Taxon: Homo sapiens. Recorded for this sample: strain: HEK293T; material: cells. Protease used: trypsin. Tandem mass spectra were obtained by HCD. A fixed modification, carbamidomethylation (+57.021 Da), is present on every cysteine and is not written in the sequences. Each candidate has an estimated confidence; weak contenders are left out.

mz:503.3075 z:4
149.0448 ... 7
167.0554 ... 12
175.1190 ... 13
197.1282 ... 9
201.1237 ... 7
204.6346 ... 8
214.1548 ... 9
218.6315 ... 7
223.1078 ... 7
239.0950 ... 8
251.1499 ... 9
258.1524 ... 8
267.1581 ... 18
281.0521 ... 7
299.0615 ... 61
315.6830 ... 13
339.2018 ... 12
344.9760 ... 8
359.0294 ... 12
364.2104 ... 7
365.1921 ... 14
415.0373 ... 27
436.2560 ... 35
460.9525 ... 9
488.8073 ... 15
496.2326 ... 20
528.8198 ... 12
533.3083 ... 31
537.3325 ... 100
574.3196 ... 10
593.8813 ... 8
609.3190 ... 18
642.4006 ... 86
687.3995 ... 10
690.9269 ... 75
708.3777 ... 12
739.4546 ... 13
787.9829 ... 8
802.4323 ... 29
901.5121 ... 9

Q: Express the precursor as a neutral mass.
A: Subtract 1.00728 from the m/z and multiply the result by 4: 2009.201 Da.

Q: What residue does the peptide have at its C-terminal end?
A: R (arginine).

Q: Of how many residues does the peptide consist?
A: It has 18 residues.

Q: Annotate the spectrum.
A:
175.1190,y1
488.8073,y8++
537.3325,y9++
642.4006,y11++
690.9269,y12++
460.9525,y12+++
739.4546,y13++
787.9829,y14++
339.2018,b3
436.2560,b4
533.3083,b5
528.8198,y9-NH3++
214.1548,a2

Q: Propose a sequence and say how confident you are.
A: QLPPPPPPIPPPRPLIQR (prob. 0.99)

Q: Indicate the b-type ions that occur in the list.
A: b3, b4 and b5.

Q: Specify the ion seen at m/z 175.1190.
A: m/z 175.1190 represents y1, namely the last residue (R), charge 1+.

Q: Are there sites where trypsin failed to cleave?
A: No.

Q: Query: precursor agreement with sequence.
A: Calculated m/z: 503.3057; error: +3.5 ppm.